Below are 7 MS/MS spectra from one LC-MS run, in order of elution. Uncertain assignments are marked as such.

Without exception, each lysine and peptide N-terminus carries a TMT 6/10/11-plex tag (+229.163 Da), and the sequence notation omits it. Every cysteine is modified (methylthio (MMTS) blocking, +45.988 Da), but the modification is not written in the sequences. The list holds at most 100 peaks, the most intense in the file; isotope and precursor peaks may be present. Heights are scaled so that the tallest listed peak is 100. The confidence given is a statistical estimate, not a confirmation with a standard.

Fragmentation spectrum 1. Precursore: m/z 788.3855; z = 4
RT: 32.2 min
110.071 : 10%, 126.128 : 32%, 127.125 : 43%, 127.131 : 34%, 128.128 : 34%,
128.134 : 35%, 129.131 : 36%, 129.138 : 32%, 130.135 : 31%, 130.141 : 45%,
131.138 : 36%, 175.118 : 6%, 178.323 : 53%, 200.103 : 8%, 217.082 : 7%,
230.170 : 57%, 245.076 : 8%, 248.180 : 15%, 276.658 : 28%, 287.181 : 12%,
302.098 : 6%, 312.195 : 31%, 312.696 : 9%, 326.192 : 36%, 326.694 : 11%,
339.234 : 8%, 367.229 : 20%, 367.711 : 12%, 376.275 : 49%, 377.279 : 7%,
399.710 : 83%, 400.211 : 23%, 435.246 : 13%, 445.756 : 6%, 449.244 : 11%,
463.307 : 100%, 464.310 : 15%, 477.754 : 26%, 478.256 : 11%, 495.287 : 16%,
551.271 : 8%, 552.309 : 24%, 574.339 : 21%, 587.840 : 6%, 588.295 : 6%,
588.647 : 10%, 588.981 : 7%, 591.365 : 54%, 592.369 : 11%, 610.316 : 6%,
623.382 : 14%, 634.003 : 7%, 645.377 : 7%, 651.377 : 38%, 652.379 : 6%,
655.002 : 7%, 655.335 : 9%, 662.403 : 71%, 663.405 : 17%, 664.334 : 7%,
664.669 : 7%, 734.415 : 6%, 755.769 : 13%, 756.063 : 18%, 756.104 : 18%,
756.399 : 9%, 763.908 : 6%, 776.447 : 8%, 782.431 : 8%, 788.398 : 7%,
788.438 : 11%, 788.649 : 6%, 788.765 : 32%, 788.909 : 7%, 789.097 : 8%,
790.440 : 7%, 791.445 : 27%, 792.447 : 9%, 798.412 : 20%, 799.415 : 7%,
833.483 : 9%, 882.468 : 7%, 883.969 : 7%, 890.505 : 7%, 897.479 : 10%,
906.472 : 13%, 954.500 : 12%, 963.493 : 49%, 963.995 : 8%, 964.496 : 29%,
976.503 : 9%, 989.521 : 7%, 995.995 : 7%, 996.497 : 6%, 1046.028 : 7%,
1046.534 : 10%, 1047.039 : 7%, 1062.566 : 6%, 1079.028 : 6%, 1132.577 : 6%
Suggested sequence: HQGVM(+15.99)VGM(+15.99)GQKDS(+79.97)YVGDEAQSK
How sure: 0.99
Marked peaks: y1 at 376.275, y2 at 463.307, y3 at 591.365, y4 at 662.403, y5 at 791.445, y6 at 906.472, y7 at 963.493, y8 at 1062.566, b1 at 367.229, b2 at 495.287, b3 at 552.309, b3(2+) at 276.658, b4 at 651.377, b4(2+) at 326.192, b5 at 798.412, b5(2+) at 399.710, b6 at 897.479, b6(2+) at 449.244, b7 at 954.500, b7(2+) at 477.754, b8(2+) at 551.271, y3-17 at 574.339, y3-18(2+) at 287.181, y4-17 at 645.377, y12-98(2+) at 883.969, y14-98(2+) at 976.503, b5-64 at 734.415, b6-64 at 833.483, b7-64 at 890.505, b14-98(2+) at 995.995, a1 at 339.234, a4 at 623.382, int AQ at 200.103, int DE-28 at 217.082, int DE at 245.076, int GDE at 302.098, imm. H at 110.071, whole tag at 230.170, reporter at 126.128, reporter at 127.125, reporter at 127.131, reporter at 128.128, reporter at 128.134, reporter at 129.131, reporter at 129.138, reporter at 130.135, reporter at 130.141, reporter at 131.138, b4(2+) M+1 at 326.694, y1 M+1 at 377.279, b5(2+) M+1 at 400.211, y2 M+1 at 464.310, b7(2+) M+1 at 478.256, y3 M+1 at 592.369, b4 M+1 at 652.379, y4 M+1 at 663.405, y5 M+1 at 792.447, b5 M+1 at 799.415, y7 M+1 at 964.496, b14-98(2+) M+1 at 996.497

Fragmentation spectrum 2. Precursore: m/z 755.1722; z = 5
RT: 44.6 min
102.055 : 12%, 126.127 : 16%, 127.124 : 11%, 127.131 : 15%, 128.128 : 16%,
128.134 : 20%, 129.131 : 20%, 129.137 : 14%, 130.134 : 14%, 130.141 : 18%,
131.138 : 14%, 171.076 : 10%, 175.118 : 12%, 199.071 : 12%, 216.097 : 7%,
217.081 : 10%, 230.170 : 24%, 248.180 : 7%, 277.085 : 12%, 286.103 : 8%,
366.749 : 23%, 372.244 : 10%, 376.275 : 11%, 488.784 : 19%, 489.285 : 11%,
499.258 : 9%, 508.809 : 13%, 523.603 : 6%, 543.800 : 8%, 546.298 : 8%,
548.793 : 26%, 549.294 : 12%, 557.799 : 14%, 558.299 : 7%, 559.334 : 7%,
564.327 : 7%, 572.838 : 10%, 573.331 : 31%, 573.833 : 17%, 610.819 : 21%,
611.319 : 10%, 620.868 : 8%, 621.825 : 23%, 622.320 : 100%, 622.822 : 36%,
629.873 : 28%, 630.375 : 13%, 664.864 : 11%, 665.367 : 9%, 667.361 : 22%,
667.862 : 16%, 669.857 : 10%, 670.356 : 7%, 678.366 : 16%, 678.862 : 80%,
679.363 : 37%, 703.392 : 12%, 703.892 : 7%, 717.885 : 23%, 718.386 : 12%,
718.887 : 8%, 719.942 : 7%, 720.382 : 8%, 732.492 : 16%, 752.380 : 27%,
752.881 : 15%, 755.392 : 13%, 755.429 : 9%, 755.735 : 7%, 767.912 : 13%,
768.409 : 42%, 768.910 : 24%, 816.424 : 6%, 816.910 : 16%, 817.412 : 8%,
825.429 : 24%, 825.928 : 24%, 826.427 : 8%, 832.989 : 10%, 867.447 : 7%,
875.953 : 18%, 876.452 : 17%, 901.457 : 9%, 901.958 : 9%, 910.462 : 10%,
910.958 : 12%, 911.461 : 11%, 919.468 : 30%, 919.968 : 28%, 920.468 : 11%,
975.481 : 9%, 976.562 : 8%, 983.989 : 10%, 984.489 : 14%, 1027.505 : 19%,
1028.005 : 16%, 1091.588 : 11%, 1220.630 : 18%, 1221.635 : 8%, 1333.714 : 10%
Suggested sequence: KSS(+79.97)SSVQLM(+15.99)ESSESTNTTIEDEDTKVR
How sure: 0.50
Other contenders: KS(+79.97)SSSVQLM(+15.99)ESSESTNTTIEDEDTKVR 0.40
The doubt is over which residue is modified.
Source protein: Isoform Alpha KAP of Calcium/calmodulin-dependent protein kinase type II subunit alpha (Camk2a, P11798-2)
Species: Mus musculus
Marked peaks for the leading candidate: y1 at 175.118, y4 at 732.492, y4(2+) at 366.749, y6 at 976.562, y6(2+) at 488.784, y7 at 1091.588, y7(2+) at 546.298, y8 at 1220.630, y8(2+) at 610.819, y9 at 1333.714, y9(2+) at 667.361, y10(2+) at 717.885, y11(2+) at 768.409, y12(2+) at 825.429, y13(2+) at 875.953, y14(2+) at 919.468, y15(2+) at 983.989, y16(2+) at 1027.505, b6(2+) at 557.799, b7(2+) at 621.825, b8(2+) at 678.366, y12-18(2+) at 816.424, y12-17(2+) at 816.910, y13-17(2+) at 867.447, y15-17(2+) at 975.481, b3-98(2+) at 372.244, b5-18(2+) at 499.258, b6-98(2+) at 508.809, b6-18(2+) at 548.793, b7-98(2+) at 572.838, b8-17(2+) at 669.857, int ES-18 at 199.071, int TN at 216.097, int ES at 217.081, int M(+15.99)E at 277.085, imm. E at 102.055, whole tag at 230.170, reporter at 126.127, reporter at 127.124, reporter at 127.131, reporter at 128.128, reporter at 128.134, reporter at 129.131, reporter at 129.137, reporter at 130.134, reporter at 130.141, reporter at 131.138, y6(2+) M+1 at 489.285, b6-18(2+) M+1 at 549.294, b6(2+) M+1 at 558.299, y8(2+) M+1 at 611.319, y9(2+) M+1 at 667.862, b8-17(2+) M+1 at 670.356, y10(2+) M+1 at 718.386, y10(2+) M+2 at 718.887, y11(2+) M+1 at 768.910, y12-17(2+) M+1 at 817.412, y12(2+) M+1 at 825.928, y12(2+) M+2 at 826.427, y13(2+) M+1 at 876.452, y14(2+) M+1 at 919.968, y14(2+) M+2 at 920.468, y15(2+) M+1 at 984.489, y16(2+) M+1 at 1028.005, y8 M+1 at 1221.635

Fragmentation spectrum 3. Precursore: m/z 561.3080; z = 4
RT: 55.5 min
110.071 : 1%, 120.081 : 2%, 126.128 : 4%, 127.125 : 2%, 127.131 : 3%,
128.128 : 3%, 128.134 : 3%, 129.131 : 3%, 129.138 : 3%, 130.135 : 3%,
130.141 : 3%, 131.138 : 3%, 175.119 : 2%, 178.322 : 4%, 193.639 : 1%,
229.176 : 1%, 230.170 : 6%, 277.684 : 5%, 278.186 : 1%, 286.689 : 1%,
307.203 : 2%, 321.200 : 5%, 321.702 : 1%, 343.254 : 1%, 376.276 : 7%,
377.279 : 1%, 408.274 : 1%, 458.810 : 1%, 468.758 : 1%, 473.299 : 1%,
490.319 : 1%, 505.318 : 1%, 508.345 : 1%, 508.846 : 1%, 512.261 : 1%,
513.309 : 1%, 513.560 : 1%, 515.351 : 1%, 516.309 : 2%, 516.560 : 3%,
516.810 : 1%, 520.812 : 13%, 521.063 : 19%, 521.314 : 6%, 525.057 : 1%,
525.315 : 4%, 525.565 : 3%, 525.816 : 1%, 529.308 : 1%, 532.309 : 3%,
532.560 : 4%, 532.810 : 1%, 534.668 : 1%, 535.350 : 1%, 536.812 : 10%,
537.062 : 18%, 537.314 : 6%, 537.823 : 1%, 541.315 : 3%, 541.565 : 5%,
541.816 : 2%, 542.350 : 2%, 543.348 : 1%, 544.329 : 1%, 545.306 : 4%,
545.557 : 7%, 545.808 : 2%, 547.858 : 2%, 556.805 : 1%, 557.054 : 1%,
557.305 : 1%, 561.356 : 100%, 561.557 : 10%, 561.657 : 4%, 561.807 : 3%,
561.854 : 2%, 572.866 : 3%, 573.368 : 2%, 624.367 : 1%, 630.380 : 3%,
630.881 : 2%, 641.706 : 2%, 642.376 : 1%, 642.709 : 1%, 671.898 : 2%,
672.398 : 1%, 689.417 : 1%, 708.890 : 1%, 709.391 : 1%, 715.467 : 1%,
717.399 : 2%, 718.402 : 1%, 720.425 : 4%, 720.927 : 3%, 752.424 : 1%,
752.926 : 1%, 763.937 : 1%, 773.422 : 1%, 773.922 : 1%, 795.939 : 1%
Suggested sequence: RVS(+79.97)SPM(+15.99)DEVLASLKR
How sure: 0.75
Other contenders: RVSS(+79.97)PM(+15.99)DEVLASLKR 0.20
The doubt is over which residue is modified.
Source protein: Junction-mediating and -regulatory protein (Jmy, Q9QXM1)
Species: Mus musculus
Marked peaks for the leading candidate: y1 at 175.119, y6(2+) at 458.810, y7(2+) at 508.345, y8(2+) at 572.866, y9(2+) at 630.380, y11(2+) at 752.424, y12(2+) at 795.939, b1(2+) at 193.639, y2-17 at 515.351, y4-17 at 715.467, y11-64(2+) at 720.425, y12-64(2+) at 763.937, b3-98(2+) at 277.684, b4-98(2+) at 321.200, precursor-98(4+) at 536.812, precursor-64(4+) at 545.306, precursor-18(4+) at 556.805, precursor-17(4+) at 557.054, whole tag at 230.170, reporter at 126.128, reporter at 127.125, reporter at 127.131, reporter at 128.128, reporter at 128.134, reporter at 129.131, reporter at 129.138, reporter at 130.135, reporter at 130.141, reporter at 131.138, b3-98(2+) M+1 at 278.186, b4-98(2+) M+1 at 321.702, y7(2+) M+1 at 508.846, precursor-98(4+) M+1 at 537.062, precursor-98(4+) M+2 at 537.314, precursor-64(4+) M+1 at 545.557, precursor-64(4+) M+2 at 545.808, precursor-17(4+) M+1 at 557.305, y8(2+) M+1 at 573.368, y9(2+) M+1 at 630.881, y11-64(2+) M+1 at 720.927, y11(2+) M+1 at 752.926

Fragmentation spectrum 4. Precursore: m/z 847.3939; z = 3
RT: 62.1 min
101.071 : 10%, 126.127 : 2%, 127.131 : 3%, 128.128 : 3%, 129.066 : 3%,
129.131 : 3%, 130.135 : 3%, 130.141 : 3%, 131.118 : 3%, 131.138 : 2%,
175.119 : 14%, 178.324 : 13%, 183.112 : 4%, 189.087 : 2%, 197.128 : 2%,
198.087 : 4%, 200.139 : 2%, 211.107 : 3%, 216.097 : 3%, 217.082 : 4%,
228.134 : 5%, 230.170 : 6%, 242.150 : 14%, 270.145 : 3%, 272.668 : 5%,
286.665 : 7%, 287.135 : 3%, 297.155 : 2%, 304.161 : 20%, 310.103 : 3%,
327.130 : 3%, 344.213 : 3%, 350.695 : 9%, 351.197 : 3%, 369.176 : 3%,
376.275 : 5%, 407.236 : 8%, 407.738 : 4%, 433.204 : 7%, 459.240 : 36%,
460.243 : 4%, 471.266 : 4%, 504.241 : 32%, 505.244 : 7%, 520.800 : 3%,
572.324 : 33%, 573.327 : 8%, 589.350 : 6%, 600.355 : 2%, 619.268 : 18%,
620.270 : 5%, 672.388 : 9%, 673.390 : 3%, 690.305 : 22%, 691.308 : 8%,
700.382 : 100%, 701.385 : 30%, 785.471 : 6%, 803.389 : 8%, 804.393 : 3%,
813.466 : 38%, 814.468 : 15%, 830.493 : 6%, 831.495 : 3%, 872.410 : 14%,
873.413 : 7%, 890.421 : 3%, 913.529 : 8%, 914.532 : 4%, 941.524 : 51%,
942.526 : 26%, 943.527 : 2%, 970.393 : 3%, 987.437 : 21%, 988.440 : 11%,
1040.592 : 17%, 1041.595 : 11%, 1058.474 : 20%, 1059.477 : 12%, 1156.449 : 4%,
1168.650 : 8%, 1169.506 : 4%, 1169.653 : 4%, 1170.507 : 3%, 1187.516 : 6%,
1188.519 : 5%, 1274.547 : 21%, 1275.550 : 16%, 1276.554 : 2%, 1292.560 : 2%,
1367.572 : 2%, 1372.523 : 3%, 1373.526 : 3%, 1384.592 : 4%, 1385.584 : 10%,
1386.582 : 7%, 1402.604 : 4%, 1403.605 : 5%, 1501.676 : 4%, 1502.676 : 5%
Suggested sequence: NDLQLQVQSEADS(+79.97)LADAEER
How sure: 0.99
Marked peaks: y1 at 175.119, y2 at 304.161, y3 at 433.204, y4 at 504.241, y5 at 619.268, y6 at 690.305, y7 at 803.389, y8 at 970.393, y10 at 1156.449, y12 at 1372.523, b1 at 344.213, b2 at 459.240, b3 at 572.324, b4 at 700.382, b5 at 813.466, b6 at 941.524, b7 at 1040.592, b8 at 1168.650, y2-17 at 287.135, y8-98 at 872.410, y9-98 at 987.437, y10-98 at 1058.474, y11-98 at 1187.516, y12-98 at 1274.547, y13-98 at 1402.604, y14-98 at 1501.676, a4 at 672.388, a5 at 785.471, a6 at 913.529, int SE-28 at 189.087, int QS-18 at 198.087, int QV-28 at 200.139, int QS at 216.097, int SE at 217.082, int QV at 228.134, int LQ at 242.150, imm. Q at 101.071, whole tag at 230.170, reporter at 126.127, reporter at 127.131, reporter at 128.128, reporter at 129.131, reporter at 130.135, reporter at 130.141, reporter at 131.138, b2 M+1 at 460.243, y4 M+1 at 505.244, b3 M+1 at 573.327, y5 M+1 at 620.270, a4 M+1 at 673.390, y6 M+1 at 691.308, b4 M+1 at 701.385, y7 M+1 at 804.393, b5 M+1 at 814.468, y8-98 M+1 at 873.413, a6 M+1 at 914.532, b6 M+1 at 942.526, b6 M+2 at 943.527, y9-98 M+1 at 988.440, b7 M+1 at 1041.595, y10-98 M+1 at 1059.477, b8 M+1 at 1169.653, y11-98 M+1 at 1188.519, y12-98 M+1 at 1275.550, y12-98 M+2 at 1276.554, y12 M+1 at 1373.526, y13-98 M+1 at 1403.605, y14-98 M+1 at 1502.676

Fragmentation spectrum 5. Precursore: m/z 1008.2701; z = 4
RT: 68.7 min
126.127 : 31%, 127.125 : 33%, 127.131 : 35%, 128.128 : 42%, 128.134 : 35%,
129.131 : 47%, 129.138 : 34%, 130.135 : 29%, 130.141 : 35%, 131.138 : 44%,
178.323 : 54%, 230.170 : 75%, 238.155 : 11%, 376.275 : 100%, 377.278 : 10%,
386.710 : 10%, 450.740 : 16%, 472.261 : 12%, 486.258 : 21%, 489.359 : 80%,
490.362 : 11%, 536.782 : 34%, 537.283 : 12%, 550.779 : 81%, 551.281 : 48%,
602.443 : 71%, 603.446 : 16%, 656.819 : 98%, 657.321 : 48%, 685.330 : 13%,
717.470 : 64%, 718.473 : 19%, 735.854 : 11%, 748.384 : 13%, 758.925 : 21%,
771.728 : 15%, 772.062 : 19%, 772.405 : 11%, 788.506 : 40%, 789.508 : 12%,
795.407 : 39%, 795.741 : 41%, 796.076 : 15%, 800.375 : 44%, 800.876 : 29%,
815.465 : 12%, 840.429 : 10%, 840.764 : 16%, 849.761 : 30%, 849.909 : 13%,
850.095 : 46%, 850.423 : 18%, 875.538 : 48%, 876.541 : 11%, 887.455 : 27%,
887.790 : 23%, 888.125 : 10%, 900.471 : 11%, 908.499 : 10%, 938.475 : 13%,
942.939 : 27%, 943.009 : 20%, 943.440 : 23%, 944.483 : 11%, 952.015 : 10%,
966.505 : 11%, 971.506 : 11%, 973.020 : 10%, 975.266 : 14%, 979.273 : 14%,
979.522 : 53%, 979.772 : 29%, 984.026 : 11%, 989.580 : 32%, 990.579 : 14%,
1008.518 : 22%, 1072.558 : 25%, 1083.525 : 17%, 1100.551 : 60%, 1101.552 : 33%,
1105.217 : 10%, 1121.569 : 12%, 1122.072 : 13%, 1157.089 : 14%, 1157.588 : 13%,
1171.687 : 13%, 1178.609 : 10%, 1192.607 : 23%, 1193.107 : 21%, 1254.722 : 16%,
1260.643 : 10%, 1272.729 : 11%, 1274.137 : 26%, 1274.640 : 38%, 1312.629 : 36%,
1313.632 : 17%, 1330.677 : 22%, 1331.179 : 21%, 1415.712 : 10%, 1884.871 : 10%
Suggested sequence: QREEQAEPDGTEVADKAAYLTS(+79.97)LNSADLLK
How sure: 0.90
Other contenders: QREEQAEPDGTEVADKAAYLT(+79.97)SLNSADLLK 0.05
The doubt is over which residue is modified.
Source protein: Myosin-4 (Myh4, Q5SX39)
Species: Mus musculus
Marked peaks for the leading candidate: y1 at 376.275, y2 at 489.359, y3 at 602.443, y4 at 717.470, y5 at 788.506, y6 at 875.538, y7 at 989.580, b4(2+) at 386.710, b5 at 900.471, b5(2+) at 450.740, b6 at 971.506, b6(2+) at 486.258, b7 at 1100.551, b7(2+) at 550.779, b9 at 1312.629, b9(2+) at 656.819, b10(2+) at 685.330, b11(2+) at 735.854, b12(2+) at 800.375, b13(2+) at 849.909, b15 at 1884.871, b15(2+) at 942.939, b16(2+) at 1121.569, b17(2+) at 1157.089, b17(3+) at 771.728, b18(2+) at 1192.607, b18(3+) at 795.407, b19(2+) at 1274.137, b19(3+) at 849.761, b20(2+) at 1330.677, b20(3+) at 887.455, y9-98 at 1171.687, y10-98 at 1272.729, b7-17 at 1083.525, b22-98(2+) at 1415.712, a7 at 1072.558, whole tag at 230.170, reporter at 126.127, reporter at 127.125, reporter at 127.131, reporter at 128.128, reporter at 128.134, reporter at 129.131, reporter at 129.138, reporter at 130.135, reporter at 130.141, reporter at 131.138, y1 M+1 at 377.278, y2 M+1 at 490.362, b7(2+) M+1 at 551.281, y3 M+1 at 603.446, b9(2+) M+1 at 657.321, y4 M+1 at 718.473, b17(3+) M+1 at 772.062, y5 M+1 at 789.508, b18(3+) M+1 at 795.741, b18(3+) M+2 at 796.076, b12(2+) M+1 at 800.876, b19(3+) M+1 at 850.095, b19(3+) M+2 at 850.423, y6 M+1 at 876.541, b20(3+) M+1 at 887.790, b20(3+) M+2 at 888.125, b15(2+) M+1 at 943.440, y7 M+1 at 990.579, b7 M+1 at 1101.552, b16(2+) M+1 at 1122.072, b17(2+) M+1 at 1157.588, b18(2+) M+1 at 1193.107, b19(2+) M+1 at 1274.640, b9 M+1 at 1313.632, b20(2+) M+1 at 1331.179

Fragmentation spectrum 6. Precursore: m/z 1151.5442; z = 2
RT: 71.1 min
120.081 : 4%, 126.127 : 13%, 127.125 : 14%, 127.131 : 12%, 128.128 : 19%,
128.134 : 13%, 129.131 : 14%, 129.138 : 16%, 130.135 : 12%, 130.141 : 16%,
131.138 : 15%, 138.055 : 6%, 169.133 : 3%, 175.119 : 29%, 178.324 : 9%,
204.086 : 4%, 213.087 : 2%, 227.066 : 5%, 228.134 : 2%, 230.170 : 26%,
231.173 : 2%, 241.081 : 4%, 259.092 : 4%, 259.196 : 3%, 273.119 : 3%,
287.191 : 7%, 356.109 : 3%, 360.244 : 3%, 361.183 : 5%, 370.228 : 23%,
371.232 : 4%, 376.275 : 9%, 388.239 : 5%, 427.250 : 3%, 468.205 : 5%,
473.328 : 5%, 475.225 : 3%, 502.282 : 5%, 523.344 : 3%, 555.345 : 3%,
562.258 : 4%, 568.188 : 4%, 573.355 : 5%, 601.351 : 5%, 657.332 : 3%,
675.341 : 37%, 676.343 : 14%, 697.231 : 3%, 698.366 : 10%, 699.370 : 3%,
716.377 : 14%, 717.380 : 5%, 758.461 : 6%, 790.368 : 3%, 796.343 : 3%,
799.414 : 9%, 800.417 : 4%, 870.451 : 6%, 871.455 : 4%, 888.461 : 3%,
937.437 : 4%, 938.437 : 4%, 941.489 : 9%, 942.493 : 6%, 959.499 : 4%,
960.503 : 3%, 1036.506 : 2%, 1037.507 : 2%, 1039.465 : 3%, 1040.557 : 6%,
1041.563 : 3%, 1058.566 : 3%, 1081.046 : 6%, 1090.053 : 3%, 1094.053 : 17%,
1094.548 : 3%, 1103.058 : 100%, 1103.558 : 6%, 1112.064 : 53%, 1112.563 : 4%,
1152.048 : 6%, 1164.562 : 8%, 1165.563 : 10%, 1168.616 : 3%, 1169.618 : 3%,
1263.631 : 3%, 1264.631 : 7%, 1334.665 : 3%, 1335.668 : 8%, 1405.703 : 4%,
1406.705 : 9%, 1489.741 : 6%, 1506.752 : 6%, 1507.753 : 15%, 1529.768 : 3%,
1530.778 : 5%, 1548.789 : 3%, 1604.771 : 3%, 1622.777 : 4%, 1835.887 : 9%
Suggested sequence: GTGGVDT(+79.97)AAVGAVFDISNADR
How sure: 0.90
Other contenders: GT(+79.97)GGVDTAAVGAVFDISNADR 0.05
The doubt is over which residue is modified.
Source protein: Creatine kinase M-type (Ckm, P07310)
Species: Mus musculus
Marked peaks for the leading candidate: y1 at 175.119, y3 at 361.183, y4 at 475.225, y5 at 562.258, y6 at 675.341, y7 at 790.368, y8 at 937.437, y9 at 1036.506, y11 at 1164.562, y12 at 1263.631, y13 at 1334.665, y14 at 1405.703, b1 at 287.191, b2 at 388.239, b4 at 502.282, b5 at 601.351, b6 at 716.377, b9 at 1039.465, y2-17 at 273.119, y6-18 at 657.332, b2-18 at 370.228, b3-18 at 427.250, b6-18 at 698.366, b7-98 at 799.414, b8-98 at 870.451, b9-98 at 941.489, b10-98 at 1040.557, b12-98 at 1168.616, b15-98 at 1529.768, a1 at 259.196, a2 at 360.244, a5 at 573.355, int AVG at 228.134, imm. F at 120.081, whole tag at 230.170, reporter at 126.127, reporter at 127.125, reporter at 127.131, reporter at 128.128, reporter at 128.134, reporter at 129.131, reporter at 129.138, reporter at 130.135, reporter at 130.141, reporter at 131.138, whole tag M+1 at 231.173, b2-18 M+1 at 371.232, y6 M+1 at 676.343, b6-18 M+1 at 699.370, b6 M+1 at 717.380, b7-98 M+1 at 800.417, b8-98 M+1 at 871.455, y8 M+1 at 938.437, b9-98 M+1 at 942.493, y9 M+1 at 1037.507, b10-98 M+1 at 1041.563, y11 M+1 at 1165.563, b12-98 M+1 at 1169.618, b15-98 M+1 at 1530.778

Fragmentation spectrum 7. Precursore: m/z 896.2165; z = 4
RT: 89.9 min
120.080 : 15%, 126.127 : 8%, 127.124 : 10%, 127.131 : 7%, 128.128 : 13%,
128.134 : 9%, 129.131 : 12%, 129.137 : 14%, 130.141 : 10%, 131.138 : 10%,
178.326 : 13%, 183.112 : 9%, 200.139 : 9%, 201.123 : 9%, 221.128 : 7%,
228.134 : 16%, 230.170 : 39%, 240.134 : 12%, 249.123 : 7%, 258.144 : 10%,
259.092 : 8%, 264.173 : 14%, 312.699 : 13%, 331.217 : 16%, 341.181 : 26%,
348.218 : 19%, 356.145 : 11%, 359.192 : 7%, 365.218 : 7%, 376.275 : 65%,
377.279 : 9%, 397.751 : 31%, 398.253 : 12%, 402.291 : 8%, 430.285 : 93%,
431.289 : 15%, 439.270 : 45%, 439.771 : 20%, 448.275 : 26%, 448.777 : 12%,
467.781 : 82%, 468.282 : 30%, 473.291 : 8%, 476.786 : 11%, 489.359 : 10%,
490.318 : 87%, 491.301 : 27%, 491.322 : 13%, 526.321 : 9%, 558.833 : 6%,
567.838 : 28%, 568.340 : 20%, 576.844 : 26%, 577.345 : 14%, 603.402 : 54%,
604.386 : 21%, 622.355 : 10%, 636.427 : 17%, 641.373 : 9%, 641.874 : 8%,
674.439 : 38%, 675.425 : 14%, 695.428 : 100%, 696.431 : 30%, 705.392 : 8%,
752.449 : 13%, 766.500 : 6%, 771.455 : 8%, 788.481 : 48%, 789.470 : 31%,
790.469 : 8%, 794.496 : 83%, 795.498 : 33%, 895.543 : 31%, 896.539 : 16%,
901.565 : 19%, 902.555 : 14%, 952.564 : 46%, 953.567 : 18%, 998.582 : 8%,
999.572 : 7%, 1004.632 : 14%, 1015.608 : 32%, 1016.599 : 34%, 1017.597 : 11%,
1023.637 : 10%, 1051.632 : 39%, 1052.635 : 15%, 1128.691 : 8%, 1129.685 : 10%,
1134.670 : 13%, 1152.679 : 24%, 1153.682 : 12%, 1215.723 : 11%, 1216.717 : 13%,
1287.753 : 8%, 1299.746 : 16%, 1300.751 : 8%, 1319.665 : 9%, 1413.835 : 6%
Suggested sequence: TVPPAVTGVTFLS(+79.97)GGQSEEEASINLNAINK
How sure: 0.75
Other contenders: TVPPAVTGVTFLSGGQS(+79.97)EEEASINLNAINK 0.20
The doubt is over which residue is modified.
Source protein: Fructose-bisphosphate aldolase A (Aldoa, P05064)
Species: Mus musculus
Marked peaks for the leading candidate: y1 at 376.275, y2 at 490.318, y3 at 603.402, y4 at 674.439, y5 at 788.481, y6 at 901.565, y7 at 1015.608, y8 at 1128.691, y9 at 1215.723, b1 at 331.217, b2 at 430.285, b5 at 695.428, b6 at 794.496, b8 at 952.564, b9 at 1051.632, b10 at 1152.679, b11 at 1299.746, y2-17 at 473.291, y5-17 at 771.455, y7-17 at 998.582, b10-18 at 1134.670, a2 at 402.291, a6 at 766.500, a9 at 1023.637, int VT-18 at 183.112, int IN-28 at 200.139, int VT at 201.123, int TF-28 at 221.128, int IN at 228.134, int VTG-18 at 240.134, int TF at 249.123, int VTG at 258.144, int EE at 259.092, int TGVT at 359.192, int VPPA at 365.218, imm. F at 120.080, whole tag at 230.170, reporter at 126.127, reporter at 127.124, reporter at 127.131, reporter at 128.128, reporter at 128.134, reporter at 129.131, reporter at 129.137, reporter at 130.141, reporter at 131.138, y1 M+1 at 377.279, b2 M+1 at 431.289, y2 M+1 at 491.322, b5 M+1 at 696.431, b6 M+1 at 795.498, b8 M+1 at 953.567, b9 M+1 at 1052.635, y8 M+1 at 1129.685, b10 M+1 at 1153.682, y9 M+1 at 1216.717, b11 M+1 at 1300.751

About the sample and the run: Species of origin: Mus musculus. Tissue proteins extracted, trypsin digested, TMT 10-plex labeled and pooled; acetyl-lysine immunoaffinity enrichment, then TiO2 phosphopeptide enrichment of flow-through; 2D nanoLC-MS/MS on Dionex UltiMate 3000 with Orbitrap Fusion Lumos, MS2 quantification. Recorded for this sample: strain: C57BL/6J; material: quadriceps muscle; extract: TiO2 phosphopeptide enrichment (acetyl-lysine flow-through); sex: female; mixed groups: young, aged, aged + Corylin, pooled reference. Peptides were produced with trypsin as the protease. MS/MS acquired on Orbitrap Fusion Lumos.